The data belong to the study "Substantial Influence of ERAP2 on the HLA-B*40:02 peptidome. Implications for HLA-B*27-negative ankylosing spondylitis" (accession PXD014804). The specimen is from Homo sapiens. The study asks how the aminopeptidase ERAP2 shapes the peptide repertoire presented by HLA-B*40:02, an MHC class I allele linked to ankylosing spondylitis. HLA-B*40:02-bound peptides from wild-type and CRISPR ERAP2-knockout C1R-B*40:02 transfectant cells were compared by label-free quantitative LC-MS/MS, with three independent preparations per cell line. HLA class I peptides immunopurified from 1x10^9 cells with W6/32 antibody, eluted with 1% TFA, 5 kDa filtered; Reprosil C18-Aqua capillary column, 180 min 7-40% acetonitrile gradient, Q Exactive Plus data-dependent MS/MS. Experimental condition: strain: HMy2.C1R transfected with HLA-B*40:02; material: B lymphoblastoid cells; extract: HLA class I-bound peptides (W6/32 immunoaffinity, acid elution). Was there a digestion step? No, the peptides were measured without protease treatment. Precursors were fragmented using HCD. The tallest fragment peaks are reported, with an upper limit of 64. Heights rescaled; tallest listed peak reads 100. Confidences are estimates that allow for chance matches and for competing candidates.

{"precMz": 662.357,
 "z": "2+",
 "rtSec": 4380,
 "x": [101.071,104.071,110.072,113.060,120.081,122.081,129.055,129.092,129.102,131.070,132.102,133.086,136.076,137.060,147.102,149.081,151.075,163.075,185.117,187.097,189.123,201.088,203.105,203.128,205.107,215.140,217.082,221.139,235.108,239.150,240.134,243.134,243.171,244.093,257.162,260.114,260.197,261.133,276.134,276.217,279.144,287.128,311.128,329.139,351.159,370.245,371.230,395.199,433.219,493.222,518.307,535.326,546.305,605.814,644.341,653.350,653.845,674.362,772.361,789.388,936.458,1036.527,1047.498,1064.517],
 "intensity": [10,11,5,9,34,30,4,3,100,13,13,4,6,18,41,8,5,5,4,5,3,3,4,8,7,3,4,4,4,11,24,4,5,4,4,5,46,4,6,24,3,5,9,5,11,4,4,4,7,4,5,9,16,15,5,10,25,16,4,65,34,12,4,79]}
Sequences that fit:
* REFIQDFQKL: 0.99
Matched intensity: 49% | Backbone bonds with an ion: 7 of 9 | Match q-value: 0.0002 | From protein: GTPase-activating protein and VPS9 domain-containing protein 1 (GAPVD1, Q14C86) | Position in protein: 1266-1275 | Protein's organism: Homo sapiens | Neutral mass: 1322.699 Da | Order taken from the database: R1-F3
Ions assigned: {"101.07": "Q immonium", "120.08": "F immonium", "132.10": "y1", "243.17": "y2-17", "244.09": "internal QD", "257.16": "internal QK", "260.20": "y2", "276.13": "internal FQ", "370.25": "y3-18", "371.23": "y3-17", "395.20": "b6(2+)", "433.22": "b3", "518.31": "a4", "535.33": "y4", "546.31": "b4", "653.35": "parent-18(2+)", "653.85": "parent-17(2+)", "674.36": "b5", "772.36": "b6-17", "789.39": "b6", "936.46": "b7", "1036.53": "a8", "1047.50": "b8-17", "1064.52": "b8"}